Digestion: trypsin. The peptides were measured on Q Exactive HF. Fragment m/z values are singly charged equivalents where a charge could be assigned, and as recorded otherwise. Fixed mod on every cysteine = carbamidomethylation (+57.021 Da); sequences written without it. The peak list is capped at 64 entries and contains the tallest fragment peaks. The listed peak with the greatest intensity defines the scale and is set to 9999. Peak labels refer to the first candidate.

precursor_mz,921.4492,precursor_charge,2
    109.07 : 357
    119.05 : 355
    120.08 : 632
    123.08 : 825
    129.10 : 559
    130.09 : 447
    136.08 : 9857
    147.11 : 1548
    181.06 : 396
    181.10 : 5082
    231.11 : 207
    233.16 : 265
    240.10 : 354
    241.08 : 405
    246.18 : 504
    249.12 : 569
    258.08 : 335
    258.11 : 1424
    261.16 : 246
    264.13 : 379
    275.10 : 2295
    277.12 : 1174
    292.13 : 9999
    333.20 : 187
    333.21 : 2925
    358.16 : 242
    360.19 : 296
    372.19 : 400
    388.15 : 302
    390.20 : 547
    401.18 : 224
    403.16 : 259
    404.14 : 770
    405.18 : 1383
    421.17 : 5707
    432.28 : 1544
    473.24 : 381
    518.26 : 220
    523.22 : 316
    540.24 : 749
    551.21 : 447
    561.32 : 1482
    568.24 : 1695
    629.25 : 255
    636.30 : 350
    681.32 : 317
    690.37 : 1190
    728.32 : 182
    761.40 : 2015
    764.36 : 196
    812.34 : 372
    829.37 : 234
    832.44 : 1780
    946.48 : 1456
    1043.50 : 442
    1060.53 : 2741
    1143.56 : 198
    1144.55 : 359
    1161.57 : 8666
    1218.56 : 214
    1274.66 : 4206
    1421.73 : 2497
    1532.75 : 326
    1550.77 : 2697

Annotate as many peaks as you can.
147.11 = y1, 246.18 = y2, 333.21 = y3, 432.28 = y4, 561.32 = y5, 690.37 = y6, 761.40 = y7, 832.44 = y8, 946.48 = y9, 1060.53 = y10, 1161.57 = y11, 1274.66 = y12, 1421.73 = y13, 1550.77 = y14, 292.13 = b2, 421.17 = b3, 568.24 = b4, 681.32 = b5, 129.10 = y1-H2O, 130.09 = y1-NH3, 1043.50 = y10-NH3, 1143.56 = y11-H2O, 1144.55 = y11-NH3, 1532.75 = y14-H2O, 275.10 = b2-NH3, 403.16 = b3-H2O, 404.14 = b3-NH3, 551.21 = b4-NH3, 764.36 = b6-H2O, 264.13 = a2, 540.24 = a4, 233.16 = int(FL-CO), 240.10 = int(QE-H2O), 249.12 = int(EF-CO), 258.11 = int(QE), 261.16 = int(FL), 277.12 = int(EF), 358.16 = int(EEV), 372.19 = int(EFL-H2O), 390.20 = int(EFL), 401.18 = int(TNNA), 405.18 = int(QEF), 518.26 = int(QEFL), 120.08 = F immonium, 136.08 = Y immonium

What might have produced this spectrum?
YQEFLTNNAAEEVSVK
Chance of being right: 99%